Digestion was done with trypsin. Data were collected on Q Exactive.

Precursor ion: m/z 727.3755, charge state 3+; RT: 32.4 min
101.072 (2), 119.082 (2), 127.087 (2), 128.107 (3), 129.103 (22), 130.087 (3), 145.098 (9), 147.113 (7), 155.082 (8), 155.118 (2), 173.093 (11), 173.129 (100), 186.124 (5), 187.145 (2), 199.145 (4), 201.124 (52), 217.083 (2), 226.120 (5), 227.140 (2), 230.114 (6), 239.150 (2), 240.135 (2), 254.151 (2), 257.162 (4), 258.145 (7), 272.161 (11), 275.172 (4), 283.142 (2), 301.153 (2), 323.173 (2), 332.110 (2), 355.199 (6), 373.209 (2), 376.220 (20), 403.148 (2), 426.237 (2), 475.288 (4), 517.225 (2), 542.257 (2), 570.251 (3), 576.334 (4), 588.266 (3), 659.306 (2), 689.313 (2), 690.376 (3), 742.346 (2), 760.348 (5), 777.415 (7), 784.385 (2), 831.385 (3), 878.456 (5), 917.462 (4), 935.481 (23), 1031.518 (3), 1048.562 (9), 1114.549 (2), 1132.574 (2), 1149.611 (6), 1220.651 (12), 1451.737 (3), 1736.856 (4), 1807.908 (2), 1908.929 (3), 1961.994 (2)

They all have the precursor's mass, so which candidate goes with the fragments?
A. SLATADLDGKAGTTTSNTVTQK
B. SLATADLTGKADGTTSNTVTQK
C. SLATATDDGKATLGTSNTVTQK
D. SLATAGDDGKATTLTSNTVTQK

Best fit: C

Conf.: 0.99
Peak labels: a2 = 173.129, b2 = 201.124, y9 = 935.481, y1-H2O = 129.103, y3 = 376.220, y12 = 1220.651, AT internal = 173.093, b3 = 272.161, y10 = 1048.562, AT-CO internal = 145.098, AT-H2O internal = 155.082, y1 = 147.113, y2-NH3 = 258.145, y7 = 777.415, y11 = 1149.611, TQ internal = 230.114, b4-H2O = 355.199, GK internal = 186.124, y8 = 878.456, y4 = 475.288, y2 = 275.172, y2-H2O = 257.162, y17 = 1736.856, y5 = 576.334, y9-H2O = 917.462, y1-NH3 = 130.087, y6 = 690.376, b4 = 373.209, b5-H2O = 426.237, y20-H2O = 1961.994, b3-H2O = 254.151, TDD internal = 332.110, y11-NH3 = 1132.574, y18 = 1807.908, DGK internal = 301.153, TD internal = 217.083, imm. Q = 101.072, b12-H2O = 1114.549, ATDD internal = 403.148